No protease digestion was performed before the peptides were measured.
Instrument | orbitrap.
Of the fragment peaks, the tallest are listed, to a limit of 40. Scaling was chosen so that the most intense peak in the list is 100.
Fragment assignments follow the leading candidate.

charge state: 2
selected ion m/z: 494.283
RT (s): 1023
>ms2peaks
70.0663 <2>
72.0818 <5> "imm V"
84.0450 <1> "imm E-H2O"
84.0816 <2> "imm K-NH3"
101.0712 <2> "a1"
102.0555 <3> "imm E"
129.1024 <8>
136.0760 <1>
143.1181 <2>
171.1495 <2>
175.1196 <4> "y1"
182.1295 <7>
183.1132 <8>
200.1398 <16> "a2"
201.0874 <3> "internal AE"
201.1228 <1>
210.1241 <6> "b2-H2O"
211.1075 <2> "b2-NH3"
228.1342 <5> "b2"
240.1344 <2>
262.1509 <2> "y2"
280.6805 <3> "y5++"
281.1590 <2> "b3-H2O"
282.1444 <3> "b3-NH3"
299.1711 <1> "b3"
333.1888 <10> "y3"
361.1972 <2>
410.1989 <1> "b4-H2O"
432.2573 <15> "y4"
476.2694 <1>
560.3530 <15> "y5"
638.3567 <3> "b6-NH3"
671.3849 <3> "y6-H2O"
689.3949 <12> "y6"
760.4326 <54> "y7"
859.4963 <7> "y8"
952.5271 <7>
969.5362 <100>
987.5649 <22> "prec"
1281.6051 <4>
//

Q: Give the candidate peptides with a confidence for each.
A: QVAEKVASR
Conf.: 0.99
Alternatives: none close

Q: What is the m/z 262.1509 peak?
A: m/z 262.1509 represents y2, namely the last 2 residues (SR), charge 1+.